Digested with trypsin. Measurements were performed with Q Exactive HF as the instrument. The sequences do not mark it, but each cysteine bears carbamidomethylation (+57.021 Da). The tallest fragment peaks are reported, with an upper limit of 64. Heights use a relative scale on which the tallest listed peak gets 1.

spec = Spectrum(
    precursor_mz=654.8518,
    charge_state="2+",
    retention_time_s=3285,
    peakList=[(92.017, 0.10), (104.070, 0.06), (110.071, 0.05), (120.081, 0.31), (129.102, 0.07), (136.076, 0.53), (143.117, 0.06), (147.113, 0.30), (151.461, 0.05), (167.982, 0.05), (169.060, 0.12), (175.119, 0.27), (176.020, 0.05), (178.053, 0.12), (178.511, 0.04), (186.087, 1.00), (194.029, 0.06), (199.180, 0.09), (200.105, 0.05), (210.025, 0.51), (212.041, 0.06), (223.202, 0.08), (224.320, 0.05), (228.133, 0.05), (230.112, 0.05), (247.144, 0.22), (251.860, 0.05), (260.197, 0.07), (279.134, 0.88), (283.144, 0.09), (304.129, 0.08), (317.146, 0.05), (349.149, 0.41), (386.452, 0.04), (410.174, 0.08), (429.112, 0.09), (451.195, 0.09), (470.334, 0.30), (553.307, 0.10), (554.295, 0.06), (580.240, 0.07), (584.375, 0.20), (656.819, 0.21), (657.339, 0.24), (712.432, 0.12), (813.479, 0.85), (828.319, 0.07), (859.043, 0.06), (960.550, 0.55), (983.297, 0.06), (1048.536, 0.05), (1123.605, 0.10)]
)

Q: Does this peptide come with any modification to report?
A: No modifications to list.

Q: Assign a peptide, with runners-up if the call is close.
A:
* ANYFTQNPILK 0.99

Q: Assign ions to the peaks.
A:
mz,ion
186.087,b2+
813.479,y7+
960.550,y8+
136.076,immonium Y
349.149,b3+
120.081,immonium F
470.334,y4+
147.113,y1+
584.375,y5+
169.060,b2-NH3+
712.432,y6+
1123.605,y9+
553.307,y9-H2O++
260.197,y2+
129.102,y1-H2O+
580.240,b5-NH3+
230.112,internal-TQ

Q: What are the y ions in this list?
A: y1, y2, y4, y5, y6, y7, y8 and y9.

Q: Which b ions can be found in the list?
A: b2 and b3.

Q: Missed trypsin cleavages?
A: Missed cleavages: none.